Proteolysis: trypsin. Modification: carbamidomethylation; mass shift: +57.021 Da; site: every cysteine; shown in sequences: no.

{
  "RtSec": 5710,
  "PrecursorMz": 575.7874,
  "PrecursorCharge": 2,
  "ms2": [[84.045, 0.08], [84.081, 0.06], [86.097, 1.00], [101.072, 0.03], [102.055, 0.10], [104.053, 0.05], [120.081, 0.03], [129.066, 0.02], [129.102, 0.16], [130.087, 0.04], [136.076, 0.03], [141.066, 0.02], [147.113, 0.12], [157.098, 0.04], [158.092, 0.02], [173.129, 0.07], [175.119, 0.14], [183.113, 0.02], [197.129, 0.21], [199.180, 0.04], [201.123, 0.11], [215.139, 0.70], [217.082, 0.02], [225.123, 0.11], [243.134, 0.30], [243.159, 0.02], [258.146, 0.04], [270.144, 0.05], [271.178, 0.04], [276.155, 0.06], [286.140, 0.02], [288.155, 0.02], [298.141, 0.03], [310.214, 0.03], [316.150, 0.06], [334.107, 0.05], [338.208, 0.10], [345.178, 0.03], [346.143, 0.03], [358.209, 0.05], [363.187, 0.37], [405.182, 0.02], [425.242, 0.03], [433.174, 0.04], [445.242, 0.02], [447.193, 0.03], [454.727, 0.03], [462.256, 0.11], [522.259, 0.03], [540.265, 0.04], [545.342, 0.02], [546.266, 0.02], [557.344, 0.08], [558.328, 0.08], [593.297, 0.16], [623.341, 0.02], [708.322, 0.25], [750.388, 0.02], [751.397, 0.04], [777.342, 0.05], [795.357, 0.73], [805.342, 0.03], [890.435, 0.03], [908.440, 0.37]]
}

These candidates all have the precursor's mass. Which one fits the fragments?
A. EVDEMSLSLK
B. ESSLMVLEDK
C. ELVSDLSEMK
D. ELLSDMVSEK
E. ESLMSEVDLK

ELLSDMVSEK, choice D. Compare the matched b and y ions: 1 for A, 2 for B, 5 for C, 10 for D and 2 for E.

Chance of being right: 99%
Marked peaks: 86.097: immonium L/I, 795.357: y7, 215.139: a2, 363.187: y3, 908.440: y8, 243.134: b2, 708.322: y6, 129.102: y1-18, 593.297: y5, 147.113: y1, 462.256: y4, 225.123: b2-18, 201.123: int LS, 338.208: b3-18, 102.055: a1, 84.045: immonium E-18, 173.129: int LS-28, 276.155: y2, 316.150: int LSD, 84.081: immonium K-17, 104.053: immonium M, 334.107: int SDM, 777.342: y7-18, 433.174: int SDMV, 540.265: b5-18, 258.146: y2-18, 130.087: y1-17, 298.141: int LSD-18, 425.242: b4-18, 447.193: int LSDM, 345.178: y3-18, 346.143: int DMV, 454.727: y8(2+), 890.435: y8-18, 217.082: int SE, 183.113: int LS-18